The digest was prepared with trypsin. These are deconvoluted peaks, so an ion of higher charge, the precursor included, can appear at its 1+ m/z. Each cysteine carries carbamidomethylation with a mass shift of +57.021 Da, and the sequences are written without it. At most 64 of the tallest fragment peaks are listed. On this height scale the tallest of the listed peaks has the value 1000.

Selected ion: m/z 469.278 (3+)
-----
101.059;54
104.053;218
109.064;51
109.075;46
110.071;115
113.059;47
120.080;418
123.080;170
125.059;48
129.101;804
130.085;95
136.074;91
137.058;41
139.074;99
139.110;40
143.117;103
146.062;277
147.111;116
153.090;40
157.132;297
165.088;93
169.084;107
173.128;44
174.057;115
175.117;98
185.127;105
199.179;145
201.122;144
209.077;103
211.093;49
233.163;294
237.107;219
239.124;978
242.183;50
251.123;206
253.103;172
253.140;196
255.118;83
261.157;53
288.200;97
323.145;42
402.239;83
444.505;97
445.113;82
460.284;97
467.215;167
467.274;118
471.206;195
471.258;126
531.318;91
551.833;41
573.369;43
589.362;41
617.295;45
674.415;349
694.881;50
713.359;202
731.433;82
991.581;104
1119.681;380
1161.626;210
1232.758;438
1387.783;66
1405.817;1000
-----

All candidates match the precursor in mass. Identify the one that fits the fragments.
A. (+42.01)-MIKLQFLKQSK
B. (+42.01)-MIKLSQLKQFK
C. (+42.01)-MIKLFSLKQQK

Select C ((+42.01)-MIKLFSLKQQK).

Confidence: 98%
Assigned peaks:
imm M: 104.053
imm F: 120.080
y1-H2O: 129.101
y1-NH3: 130.085
a1: 146.062
y1: 147.111
b1: 174.057
y4: 531.318
y9-NH3^2: 551.833
y6: 731.433
y8: 991.581
y9: 1119.681
y10: 1232.758
precursor: 1405.817